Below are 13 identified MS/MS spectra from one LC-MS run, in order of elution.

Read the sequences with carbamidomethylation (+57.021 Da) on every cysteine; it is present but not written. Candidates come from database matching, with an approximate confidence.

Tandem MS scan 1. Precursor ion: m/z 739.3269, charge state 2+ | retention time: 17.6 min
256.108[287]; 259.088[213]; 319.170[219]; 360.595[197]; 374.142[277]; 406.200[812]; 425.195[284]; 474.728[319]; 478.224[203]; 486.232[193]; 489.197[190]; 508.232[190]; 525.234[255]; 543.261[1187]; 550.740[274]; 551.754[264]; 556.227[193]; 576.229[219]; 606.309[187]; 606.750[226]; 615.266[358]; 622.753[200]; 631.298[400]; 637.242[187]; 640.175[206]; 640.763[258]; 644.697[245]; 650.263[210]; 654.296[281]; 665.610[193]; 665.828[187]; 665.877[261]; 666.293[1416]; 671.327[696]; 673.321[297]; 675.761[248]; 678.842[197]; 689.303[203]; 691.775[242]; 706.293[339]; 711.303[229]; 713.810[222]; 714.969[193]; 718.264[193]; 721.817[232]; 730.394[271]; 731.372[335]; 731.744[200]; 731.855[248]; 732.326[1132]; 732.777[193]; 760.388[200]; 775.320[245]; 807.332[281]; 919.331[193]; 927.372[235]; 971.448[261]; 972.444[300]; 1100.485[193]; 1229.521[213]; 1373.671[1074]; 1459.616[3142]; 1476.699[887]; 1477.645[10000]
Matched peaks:
* 319.170 = y3+
* 406.200 = y4+
* 486.232 = y8++
* 489.197 = b4-H2O+
* 543.261 = y5+
* 550.740 = y9++
* 606.750 = y10-NH3++
* 615.266 = y10++
* 654.296 = y6-NH3+
* 671.327 = y6+
* 807.332 = b6+
* 971.448 = y8+
* 972.444 = y8+ isotope
* 1100.485 = y9+
* 1229.521 = y10+
* 1477.645 = precursor+
Assignment: FTEENWQHSSGR (confidence 0.99)
Elemental formula: C63H88N20O22
Error: +0.7 ppm
Intensity explained: 47%
Observed mass: 1476.639 Da

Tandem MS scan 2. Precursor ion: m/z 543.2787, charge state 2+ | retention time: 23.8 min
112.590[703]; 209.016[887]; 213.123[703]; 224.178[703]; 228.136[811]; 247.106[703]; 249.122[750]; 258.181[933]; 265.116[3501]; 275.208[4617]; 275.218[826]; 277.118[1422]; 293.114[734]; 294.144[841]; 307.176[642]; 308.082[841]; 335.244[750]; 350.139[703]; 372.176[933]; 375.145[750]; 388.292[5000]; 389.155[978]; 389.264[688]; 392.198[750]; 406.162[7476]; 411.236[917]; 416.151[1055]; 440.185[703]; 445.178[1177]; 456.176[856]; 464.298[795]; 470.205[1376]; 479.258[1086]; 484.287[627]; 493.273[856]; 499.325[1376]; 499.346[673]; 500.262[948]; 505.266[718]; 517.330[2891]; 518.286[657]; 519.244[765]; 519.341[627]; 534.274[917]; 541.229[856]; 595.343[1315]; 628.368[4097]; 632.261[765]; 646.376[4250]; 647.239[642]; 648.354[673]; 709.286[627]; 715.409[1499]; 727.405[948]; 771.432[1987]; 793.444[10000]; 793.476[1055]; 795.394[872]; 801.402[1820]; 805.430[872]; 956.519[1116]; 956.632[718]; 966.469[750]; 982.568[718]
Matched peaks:
* 249.122 = FE-CO internal
* 258.181 = y2-NH3+
* 265.116 = a2+
* 275.208 = y2+
* 277.118 = FE internal
* 293.114 = b2+
* 372.176 = EEI internal
* 388.292 = y3+
* 406.162 = FEE internal
* 440.185 = b3+
* 499.325 = y4-H2O+
* 517.330 = y4+
* 519.244 = FEEI internal
* 534.274 = precursor-H2O++
* 628.368 = y5-H2O+
* 646.376 = y5+
* 793.444 = y6+
* 956.519 = y7+
Assignment: EYFEEIKK (confidence 0.99)
Elemental formula: C51H76N10O16
Error: -1.1 ppm
Intensity explained: 56%
Observed mass: 1084.543 Da

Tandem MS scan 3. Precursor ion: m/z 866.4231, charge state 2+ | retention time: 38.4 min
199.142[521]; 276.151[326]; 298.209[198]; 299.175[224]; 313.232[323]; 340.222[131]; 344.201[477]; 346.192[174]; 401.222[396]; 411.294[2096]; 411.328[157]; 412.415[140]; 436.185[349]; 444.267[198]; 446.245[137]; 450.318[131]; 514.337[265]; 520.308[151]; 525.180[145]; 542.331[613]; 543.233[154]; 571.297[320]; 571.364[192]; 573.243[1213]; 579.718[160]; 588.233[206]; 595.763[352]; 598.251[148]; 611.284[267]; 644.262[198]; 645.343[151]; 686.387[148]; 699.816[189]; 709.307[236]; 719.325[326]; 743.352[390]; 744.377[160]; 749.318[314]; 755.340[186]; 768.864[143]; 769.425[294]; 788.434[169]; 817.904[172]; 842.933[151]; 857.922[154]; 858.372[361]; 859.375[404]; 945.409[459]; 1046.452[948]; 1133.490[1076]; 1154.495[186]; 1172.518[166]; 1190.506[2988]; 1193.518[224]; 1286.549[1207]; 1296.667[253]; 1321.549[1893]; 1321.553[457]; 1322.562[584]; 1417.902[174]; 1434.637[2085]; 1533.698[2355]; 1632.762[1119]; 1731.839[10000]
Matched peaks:
* 199.142 = b2+
* 276.151 = y2+
* 298.209 = b3+
* 344.201 = VLM internal
* 401.222 = VLMG internal
* 411.294 = b4+
* 436.185 = y3+
* 514.337 = a5+
* 542.331 = b5+
* 573.243 = y4+
* 595.763 = y11++
* 686.387 = b7+
* 709.307 = y13-NH3++
* 743.352 = y6+
* 769.425 = b8-H2O+
* 857.922 = precursor-NH3++
* 858.372 = y7+
* 945.409 = y8+
* 1046.452 = y9+
* 1133.490 = y10+
* 1172.518 = y11-H2O+
* 1190.506 = y11+
* 1296.667 = b13+
* 1321.549 = y12+
* 1322.562 = y12+ isotope
* 1434.637 = y13+
* 1533.698 = y14+
* 1632.762 = y15+
* 1731.839 = precursor+
Assignment: VVVLMGSTSDVAHCEK (confidence 0.99)
Elemental formula: C72H122N20O25S2
Error: -0.9 ppm
Intensity explained: 80%
Observed mass: 1730.832 Da

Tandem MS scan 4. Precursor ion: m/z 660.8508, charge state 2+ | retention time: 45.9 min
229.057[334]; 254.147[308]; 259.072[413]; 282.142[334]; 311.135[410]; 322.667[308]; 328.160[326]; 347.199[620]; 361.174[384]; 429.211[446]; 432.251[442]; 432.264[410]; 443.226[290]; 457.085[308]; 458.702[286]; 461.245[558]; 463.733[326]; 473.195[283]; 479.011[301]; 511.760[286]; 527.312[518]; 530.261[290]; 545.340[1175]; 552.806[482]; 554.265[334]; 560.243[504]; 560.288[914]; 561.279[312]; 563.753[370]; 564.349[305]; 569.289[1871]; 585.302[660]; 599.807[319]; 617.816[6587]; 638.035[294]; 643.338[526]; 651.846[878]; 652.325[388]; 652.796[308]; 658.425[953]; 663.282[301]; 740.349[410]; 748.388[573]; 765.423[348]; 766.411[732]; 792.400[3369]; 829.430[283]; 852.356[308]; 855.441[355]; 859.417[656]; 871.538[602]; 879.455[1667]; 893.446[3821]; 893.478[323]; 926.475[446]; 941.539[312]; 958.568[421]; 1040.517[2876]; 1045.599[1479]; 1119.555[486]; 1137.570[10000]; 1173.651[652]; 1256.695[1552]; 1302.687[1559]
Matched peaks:
* 259.072 = b2-NH3+
* 432.251 = y4+
* 545.340 = y5+
* 651.846 = precursor-H2O++
* 658.425 = y6+
* 663.282 = b6+
* 871.538 = y8+
* 941.539 = y9-NH3+
* 958.568 = y9+
* 1045.599 = y10+
* 1173.651 = y11+
Assignment: M[Oxidation]QSSNVLISGLR (confidence 0.90)
Elemental formula: C54H97N17O19S
Error: +0.2 ppm
Intensity explained: 13%
Observed mass: 1319.687 Da

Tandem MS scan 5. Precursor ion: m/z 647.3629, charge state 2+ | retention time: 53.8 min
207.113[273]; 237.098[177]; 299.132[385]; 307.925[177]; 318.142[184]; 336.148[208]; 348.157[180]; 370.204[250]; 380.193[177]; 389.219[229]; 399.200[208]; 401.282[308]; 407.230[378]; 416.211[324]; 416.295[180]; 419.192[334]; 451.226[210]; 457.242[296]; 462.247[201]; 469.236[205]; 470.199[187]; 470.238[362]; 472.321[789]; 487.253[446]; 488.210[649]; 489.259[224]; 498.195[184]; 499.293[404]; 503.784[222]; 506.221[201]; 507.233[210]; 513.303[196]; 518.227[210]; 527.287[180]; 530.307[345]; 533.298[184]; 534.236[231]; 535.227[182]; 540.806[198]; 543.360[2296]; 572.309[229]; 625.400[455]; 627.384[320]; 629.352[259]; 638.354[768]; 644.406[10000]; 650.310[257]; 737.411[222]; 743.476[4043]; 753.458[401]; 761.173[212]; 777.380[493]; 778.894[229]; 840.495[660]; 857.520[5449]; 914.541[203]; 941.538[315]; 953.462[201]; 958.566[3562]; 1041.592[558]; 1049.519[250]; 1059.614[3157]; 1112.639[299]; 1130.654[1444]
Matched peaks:
* 207.113 = a2+
* 318.142 = b3-H2O+
* 401.282 = y3+
* 416.211 = TTNV internal
* 419.192 = b4-H2O+
* 472.321 = y4+
* 530.307 = y10++
* 543.360 = y5+
* 627.384 = y6-NH3+
* 638.354 = precursor-H2O++
* 644.406 = y6+
* 650.310 = b6+
* 743.476 = y7+
* 840.495 = y8-NH3+
* 857.520 = y8+
* 941.538 = y9-NH3+
* 958.566 = y9+
* 1041.592 = y10-H2O+
* 1059.614 = y10+
* 1112.639 = y11-H2O+
* 1130.654 = y11+
Assignment: YATTNVTAAILR (confidence 0.99)
Elemental formula: C57H96N16O18
Error: +1.9 ppm
Intensity explained: 76%
Observed mass: 1292.711 Da

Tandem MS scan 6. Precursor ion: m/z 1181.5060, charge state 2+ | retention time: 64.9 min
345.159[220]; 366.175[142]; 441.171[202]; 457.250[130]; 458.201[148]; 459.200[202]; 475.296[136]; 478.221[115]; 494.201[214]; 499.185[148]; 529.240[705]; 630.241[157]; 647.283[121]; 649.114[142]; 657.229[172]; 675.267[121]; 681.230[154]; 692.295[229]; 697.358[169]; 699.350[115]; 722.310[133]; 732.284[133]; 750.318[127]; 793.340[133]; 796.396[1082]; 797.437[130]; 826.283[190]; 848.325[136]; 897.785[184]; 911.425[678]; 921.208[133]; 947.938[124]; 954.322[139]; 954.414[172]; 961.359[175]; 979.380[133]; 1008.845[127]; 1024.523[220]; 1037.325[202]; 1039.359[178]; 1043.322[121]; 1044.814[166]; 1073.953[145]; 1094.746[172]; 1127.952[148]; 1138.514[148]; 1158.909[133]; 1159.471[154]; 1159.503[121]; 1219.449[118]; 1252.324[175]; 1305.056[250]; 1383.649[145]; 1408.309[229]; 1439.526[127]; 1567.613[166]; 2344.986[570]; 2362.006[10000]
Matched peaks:
* 441.171 = b4-NH3+
* 457.250 = y3+
* 458.201 = b4+
* 529.240 = b5+
* 675.267 = b6-NH3+
* 692.295 = b6+
* 699.350 = y5+
* 732.284 = b7-NH3+
* 796.396 = y6+
* 911.425 = y7+
* 961.359 = b9-H2O+
* 979.380 = b9+
* 1024.523 = y8+
* 1073.953 = y18++
* 1219.449 = b11-H2O+
* 1383.649 = y11+
Assignment: SQQNAYGDDEETLDPNQYFK (confidence 0.99)
Elemental formula: C101H144N26O40
Error: -2.5 ppm
Intensity explained: 21%
Observed mass: 2360.997 Da

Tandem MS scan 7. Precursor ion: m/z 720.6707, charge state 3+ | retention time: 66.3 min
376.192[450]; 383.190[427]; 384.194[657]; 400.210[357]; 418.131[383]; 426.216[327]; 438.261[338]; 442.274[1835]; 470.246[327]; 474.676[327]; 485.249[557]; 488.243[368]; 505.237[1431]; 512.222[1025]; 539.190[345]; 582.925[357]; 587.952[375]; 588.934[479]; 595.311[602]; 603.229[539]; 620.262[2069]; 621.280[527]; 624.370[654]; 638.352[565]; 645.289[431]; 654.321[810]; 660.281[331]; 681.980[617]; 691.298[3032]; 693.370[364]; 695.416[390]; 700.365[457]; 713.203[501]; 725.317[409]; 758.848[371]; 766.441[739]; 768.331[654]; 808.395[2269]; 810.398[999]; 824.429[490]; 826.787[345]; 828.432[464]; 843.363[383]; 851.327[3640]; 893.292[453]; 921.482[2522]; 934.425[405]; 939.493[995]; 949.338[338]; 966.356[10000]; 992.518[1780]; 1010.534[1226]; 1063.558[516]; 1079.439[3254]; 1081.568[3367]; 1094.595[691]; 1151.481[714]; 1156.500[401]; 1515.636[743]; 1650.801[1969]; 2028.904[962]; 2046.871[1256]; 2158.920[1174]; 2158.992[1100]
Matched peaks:
* 376.192 = y3+
* 383.190 = PAVD internal
* 426.216 = b3-H2O+
* 470.246 = b8++
* 474.676 = y8-H2O++
* 505.237 = y4+
* 603.229 = y5-NH3+
* 620.262 = y5+
* 691.298 = y6+
* 693.370 = b6-H2O+
* 725.317 = y13++
* 808.395 = b7-H2O+
* 851.327 = y7+
* 921.482 = b8-H2O+
* 939.493 = b8+
* 949.338 = y8-NH3+
* 966.356 = y8+
* 992.518 = b9-H2O+
* 1010.534 = b9+
* 1063.558 = b10-H2O+
* 1079.439 = y9+
* 1081.568 = b10+
Assignment: EWKPAVDLAAIDCADESNR (confidence 0.99)
Elemental formula: C91H142N26O33S
Error: -2.3 ppm
Intensity explained: 59%
Observed mass: 2158.990 Da

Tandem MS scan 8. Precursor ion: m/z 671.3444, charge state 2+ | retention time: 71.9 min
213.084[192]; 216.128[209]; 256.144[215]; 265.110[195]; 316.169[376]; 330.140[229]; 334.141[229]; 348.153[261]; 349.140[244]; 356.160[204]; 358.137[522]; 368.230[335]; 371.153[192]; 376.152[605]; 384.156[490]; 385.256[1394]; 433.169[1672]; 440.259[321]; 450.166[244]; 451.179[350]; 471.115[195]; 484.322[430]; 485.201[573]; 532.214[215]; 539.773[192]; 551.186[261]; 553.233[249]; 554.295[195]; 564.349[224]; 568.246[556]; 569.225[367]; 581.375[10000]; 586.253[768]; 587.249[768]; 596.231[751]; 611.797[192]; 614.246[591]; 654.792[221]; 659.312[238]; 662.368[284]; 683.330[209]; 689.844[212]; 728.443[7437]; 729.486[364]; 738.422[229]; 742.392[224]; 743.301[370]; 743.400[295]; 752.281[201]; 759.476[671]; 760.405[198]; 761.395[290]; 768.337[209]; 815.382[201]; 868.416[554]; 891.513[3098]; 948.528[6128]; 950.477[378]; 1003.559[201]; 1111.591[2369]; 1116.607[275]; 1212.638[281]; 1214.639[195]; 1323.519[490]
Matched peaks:
* 213.084 = b2-H2O+
* 368.230 = y3-NH3+
* 376.152 = b3-H2O+
* 384.156 = YGY internal
* 385.256 = y3+
* 433.169 = b4-H2O+
* 451.179 = b4+
* 484.322 = y4+
* 485.201 = TYGY internal
* 564.349 = y5-NH3+
* 581.375 = y5+
* 586.253 = a5+
* 596.231 = b5-H2O+
* 614.246 = b5+
* 728.443 = y6+
* 743.301 = b6-H2O+
* 891.513 = y7+
* 948.528 = y8+
* 1111.591 = y9+
* 1212.638 = y10+
Assignment: ETYGYFPVPLR (confidence 0.99)
Elemental formula: C65H92N14O17
Error: -1.7 ppm
Intensity explained: 75%
Observed mass: 1340.674 Da

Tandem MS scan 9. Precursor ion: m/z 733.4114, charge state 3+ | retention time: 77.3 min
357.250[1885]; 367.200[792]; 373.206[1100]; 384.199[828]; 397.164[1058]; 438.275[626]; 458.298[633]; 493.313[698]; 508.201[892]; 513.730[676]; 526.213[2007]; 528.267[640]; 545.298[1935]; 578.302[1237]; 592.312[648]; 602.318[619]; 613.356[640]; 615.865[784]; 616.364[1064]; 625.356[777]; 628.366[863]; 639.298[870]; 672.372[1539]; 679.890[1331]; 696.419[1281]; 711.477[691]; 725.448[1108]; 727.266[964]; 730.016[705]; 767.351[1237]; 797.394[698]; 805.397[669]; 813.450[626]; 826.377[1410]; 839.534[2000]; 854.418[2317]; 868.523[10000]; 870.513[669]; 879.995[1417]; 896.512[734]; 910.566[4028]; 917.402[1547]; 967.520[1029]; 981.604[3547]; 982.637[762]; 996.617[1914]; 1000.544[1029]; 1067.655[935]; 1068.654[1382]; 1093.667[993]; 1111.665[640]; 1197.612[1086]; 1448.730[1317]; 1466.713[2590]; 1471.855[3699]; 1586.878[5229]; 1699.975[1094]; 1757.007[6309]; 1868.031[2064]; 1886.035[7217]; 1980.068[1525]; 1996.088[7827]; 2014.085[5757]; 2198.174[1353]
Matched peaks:
* 545.298 = y5+
* 615.865 = y11++
* 616.364 = y11++ isotope
* 679.890 = y12++
* 868.523 = y8+
* 996.617 = y9+
* 1067.655 = y10+
* 1471.855 = y13+
* 1586.878 = y14+
* 1699.975 = y15+
* 1757.007 = y16+
* 1868.031 = y17-H2O+
* 1886.035 = y17+
* 1996.088 = y18-H2O+
* 2014.085 = y18+
Assignment: ALQEGIDLQYAKPLLAAEVR (confidence 0.99)
Elemental formula: C99H164N26O30
Error: +0.8 ppm
Intensity explained: 49%
Observed mass: 2197.212 Da
Probable second peptide in the scan: LTSALAAQLQIPIK/2 at m/z 733.95, with y3+ 357.250, b4+ 373.206, b7+ 628.366, y6+ 711.477, y7+ 839.534, y8+ 910.566, y9+ 981.604

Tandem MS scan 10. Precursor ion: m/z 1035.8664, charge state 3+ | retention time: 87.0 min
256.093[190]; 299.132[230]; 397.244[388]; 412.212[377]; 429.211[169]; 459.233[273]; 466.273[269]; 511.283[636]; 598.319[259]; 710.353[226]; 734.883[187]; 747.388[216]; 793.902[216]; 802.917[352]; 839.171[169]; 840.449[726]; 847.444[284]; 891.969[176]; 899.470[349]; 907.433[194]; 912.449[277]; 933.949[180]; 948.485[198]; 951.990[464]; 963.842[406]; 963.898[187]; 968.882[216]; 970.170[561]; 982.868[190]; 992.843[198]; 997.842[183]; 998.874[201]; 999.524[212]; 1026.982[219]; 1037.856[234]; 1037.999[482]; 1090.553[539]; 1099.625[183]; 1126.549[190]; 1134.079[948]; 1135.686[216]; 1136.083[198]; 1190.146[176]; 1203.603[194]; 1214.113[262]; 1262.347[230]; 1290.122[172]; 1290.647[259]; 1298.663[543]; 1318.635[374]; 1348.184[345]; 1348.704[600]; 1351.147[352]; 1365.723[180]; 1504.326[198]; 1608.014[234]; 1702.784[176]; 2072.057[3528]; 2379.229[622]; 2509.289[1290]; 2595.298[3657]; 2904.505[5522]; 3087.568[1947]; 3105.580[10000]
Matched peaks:
* 299.132 = b3+
* 397.244 = SPLV internal
* 412.212 = b4+
* 511.283 = b5+
* 598.319 = b6+
* 793.902 = y15-NH3++
* 840.449 = b8+
* 951.990 = y18++
* 1203.603 = b11+
* 1290.647 = a12+
* 1318.635 = b12+
* 1348.704 = y13-NH3+
* 1365.723 = y13+
* 2379.229 = y22+
* 2595.298 = y24+
* 2904.505 = y27+
* 3105.580 = precursor+
Assignment: NSPLVSELSLYDIAHTPGVAADLSHIETR (confidence 0.90)
Elemental formula: C136H217N37O46
Error: -0.2 ppm
Intensity explained: 57%
Observed mass: 3104.577 Da

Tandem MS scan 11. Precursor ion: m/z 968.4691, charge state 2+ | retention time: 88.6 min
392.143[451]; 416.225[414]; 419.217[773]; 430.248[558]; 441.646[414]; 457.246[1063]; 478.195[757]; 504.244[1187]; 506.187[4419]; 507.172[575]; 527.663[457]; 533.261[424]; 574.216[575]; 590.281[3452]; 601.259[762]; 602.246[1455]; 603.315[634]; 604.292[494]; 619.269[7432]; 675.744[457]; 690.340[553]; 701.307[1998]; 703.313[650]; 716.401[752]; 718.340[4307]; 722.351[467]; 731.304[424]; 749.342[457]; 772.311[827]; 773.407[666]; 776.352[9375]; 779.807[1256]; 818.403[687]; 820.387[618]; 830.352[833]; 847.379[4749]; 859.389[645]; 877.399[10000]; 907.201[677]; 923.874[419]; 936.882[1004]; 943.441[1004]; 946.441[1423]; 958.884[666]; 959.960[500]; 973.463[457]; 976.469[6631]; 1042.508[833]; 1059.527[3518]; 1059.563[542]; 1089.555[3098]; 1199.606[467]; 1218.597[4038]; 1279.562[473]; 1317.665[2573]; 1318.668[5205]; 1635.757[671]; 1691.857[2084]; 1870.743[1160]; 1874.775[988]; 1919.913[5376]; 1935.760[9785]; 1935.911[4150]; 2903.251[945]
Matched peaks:
* 392.143 = b3+
* 419.217 = y4+
* 478.195 = a4+
* 504.244 = EFNI internal
* 506.187 = b4+
* 533.261 = y5+
* 590.281 = y6+
* 601.259 = b5-H2O+
* 602.246 = b5-NH3+
* 619.269 = b5+
* 690.340 = a6+
* 701.307 = b6-NH3+
* 718.340 = b6+
* 776.352 = y8+
* 830.352 = b7-NH3+
* 847.379 = b7+
* 859.389 = y9-H2O+
* 877.399 = y9+
* 943.441 = b8-NH3+
* 959.960 = precursor-NH3++
* 976.469 = y10+
* 1042.508 = b9-NH3+
* 1059.527 = b9+
* 1089.555 = y11+
* 1199.606 = b11-H2O+
* 1218.597 = y12+
* 1317.665 = y13+
* 1691.857 = y16+
Assignment: DEFNIVELVTGEGNNSAK (confidence 0.99)
Elemental formula: C82H130N22O32
Error: +0.8 ppm
Intensity explained: 63%
Observed mass: 1934.924 Da

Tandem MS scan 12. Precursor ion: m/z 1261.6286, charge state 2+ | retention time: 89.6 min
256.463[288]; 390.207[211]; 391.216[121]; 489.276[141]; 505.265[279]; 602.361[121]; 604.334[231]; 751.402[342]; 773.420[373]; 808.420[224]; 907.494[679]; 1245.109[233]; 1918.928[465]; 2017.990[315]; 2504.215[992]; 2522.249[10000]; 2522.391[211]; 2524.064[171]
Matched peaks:
* 390.207 = y3+
* 489.276 = y4+
* 505.265 = b4+
* 602.361 = y5+
* 604.334 = b5+
* 751.402 = b6+
* 773.420 = y7+
* 808.420 = b7+
* 907.494 = b8+
* 1918.928 = y18+
* 2017.990 = y19+
* 2522.249 = precursor+
Assignment: LDLYVFGVGDVNQDDVNGLVSQR (confidence 0.90)
Elemental formula: C110H172N30O38
Error: -0.9 ppm
Intensity explained: 87%
Observed mass: 2521.243 Da

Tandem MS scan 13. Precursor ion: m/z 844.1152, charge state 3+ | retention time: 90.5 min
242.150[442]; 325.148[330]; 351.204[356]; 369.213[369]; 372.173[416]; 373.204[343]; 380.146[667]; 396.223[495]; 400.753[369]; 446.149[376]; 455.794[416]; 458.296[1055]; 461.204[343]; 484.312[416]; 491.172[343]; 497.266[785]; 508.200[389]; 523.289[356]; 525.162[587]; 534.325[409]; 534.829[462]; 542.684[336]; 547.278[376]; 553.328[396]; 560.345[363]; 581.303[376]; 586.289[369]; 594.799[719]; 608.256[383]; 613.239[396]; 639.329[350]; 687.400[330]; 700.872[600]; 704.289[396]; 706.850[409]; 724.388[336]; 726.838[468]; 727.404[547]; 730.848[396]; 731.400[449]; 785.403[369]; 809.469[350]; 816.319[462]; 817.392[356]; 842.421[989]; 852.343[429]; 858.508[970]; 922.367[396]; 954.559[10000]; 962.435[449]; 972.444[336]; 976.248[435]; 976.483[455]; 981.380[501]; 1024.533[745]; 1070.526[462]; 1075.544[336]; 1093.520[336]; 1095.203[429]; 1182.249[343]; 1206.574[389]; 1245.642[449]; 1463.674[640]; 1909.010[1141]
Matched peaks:
* 372.173 = EEI internal
* 380.146 = SYE internal
* 396.223 = PGLQ internal
* 400.753 = y7++
* 458.296 = y4+
* 484.312 = b5+
* 534.325 = y10++
* 534.829 = y10++ isotope
* 687.400 = y6+
* 727.404 = b8+
* 842.421 = b9+
* 954.559 = y9+
* 1024.533 = b11-H2O+
* 1463.674 = b14+
Assignment: LSGILGDADISYEEIPGLQTPTLK (confidence 0.90)
Elemental formula: C113H184N26O39
Error: +0.9 ppm
Intensity explained: 44%
Observed mass: 2529.324 Da

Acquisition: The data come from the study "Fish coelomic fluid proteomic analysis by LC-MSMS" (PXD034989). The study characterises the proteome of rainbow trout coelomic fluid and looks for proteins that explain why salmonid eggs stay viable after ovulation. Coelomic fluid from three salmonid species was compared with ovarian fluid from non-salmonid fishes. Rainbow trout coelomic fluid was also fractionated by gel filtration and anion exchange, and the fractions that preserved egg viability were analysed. Protease: trypsin. The spectra were recorded on timsTOF Pro.